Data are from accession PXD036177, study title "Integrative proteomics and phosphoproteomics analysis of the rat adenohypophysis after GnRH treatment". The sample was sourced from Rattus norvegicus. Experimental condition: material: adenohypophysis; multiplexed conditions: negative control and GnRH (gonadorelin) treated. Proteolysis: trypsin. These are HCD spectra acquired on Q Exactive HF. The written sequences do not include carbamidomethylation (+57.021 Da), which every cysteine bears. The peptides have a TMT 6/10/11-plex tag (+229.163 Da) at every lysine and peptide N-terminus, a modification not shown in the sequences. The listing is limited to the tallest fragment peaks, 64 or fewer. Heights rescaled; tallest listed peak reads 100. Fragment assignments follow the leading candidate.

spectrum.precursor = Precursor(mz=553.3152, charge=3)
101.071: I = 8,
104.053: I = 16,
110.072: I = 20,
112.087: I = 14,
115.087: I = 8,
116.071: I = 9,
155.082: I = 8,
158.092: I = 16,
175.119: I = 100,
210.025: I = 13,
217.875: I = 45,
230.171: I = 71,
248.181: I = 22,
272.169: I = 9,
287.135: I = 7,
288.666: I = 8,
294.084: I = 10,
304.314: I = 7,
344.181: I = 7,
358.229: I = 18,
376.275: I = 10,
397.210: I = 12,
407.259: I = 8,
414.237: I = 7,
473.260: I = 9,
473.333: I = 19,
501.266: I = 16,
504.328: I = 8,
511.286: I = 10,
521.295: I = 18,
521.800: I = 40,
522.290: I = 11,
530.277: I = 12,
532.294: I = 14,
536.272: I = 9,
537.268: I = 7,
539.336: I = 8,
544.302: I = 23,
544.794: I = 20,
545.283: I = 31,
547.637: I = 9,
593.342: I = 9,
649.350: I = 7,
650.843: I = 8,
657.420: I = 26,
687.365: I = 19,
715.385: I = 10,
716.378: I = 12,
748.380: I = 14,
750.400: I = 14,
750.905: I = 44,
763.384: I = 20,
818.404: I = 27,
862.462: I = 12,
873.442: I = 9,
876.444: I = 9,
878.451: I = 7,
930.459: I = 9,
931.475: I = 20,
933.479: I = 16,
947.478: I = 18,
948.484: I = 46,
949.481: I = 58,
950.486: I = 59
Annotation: 376.275 (y1), 473.333 (y2), 657.420 (y4), 407.259 (y5 2+), 593.342 (y9 2+), 473.260 (b2), 530.277 (b3), 716.378 (b5), 501.266 (b7 2+), 272.169 (y3-NH3 2+), 649.350 (y10-NH3 2+), 547.637 (parent-NH3 3+), 112.087 (immonium R-NH3), 230.171 (whole tag)
Interpretation: NEGVSERPSPK (good)
Modifications: only the fixed ones
Formula: C65[13C]8H122N18[15N]2O23
Theoretical neutral mass: 1656.9201 Da
Intensity explained: 20%
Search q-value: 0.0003
Observed mass: 1656.924 Da
Order not shown by the fragments: N1-E2, V4-S5, P8-S9